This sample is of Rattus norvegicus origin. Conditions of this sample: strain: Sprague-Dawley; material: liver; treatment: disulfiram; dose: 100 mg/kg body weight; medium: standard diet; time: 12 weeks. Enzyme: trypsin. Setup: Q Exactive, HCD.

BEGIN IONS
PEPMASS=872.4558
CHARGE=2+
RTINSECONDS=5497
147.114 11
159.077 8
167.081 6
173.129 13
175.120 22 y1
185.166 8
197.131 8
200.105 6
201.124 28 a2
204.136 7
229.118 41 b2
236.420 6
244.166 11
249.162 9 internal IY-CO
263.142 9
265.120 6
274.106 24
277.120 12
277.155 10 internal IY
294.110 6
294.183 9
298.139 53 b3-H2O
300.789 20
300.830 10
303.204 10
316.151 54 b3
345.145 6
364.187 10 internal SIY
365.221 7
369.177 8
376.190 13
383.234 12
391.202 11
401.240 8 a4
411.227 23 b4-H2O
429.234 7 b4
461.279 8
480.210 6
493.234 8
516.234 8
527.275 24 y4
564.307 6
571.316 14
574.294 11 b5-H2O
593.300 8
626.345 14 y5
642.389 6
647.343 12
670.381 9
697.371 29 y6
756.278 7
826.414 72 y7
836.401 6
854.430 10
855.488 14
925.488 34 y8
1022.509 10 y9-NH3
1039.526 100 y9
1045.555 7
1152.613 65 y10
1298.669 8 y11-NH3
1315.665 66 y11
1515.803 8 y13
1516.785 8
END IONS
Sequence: VESIYLNVEAVNTHR
ID confidence: high
Formula: C76H122N22O25 | Monoisotopic mass: 1742.8951 Da | Mass error: +1.1 ppm | Explained intensity: 65% | Backbone bonds with an ion: 11 of 14 | Order not fixed by the main ion series: V1-E2, N12-H14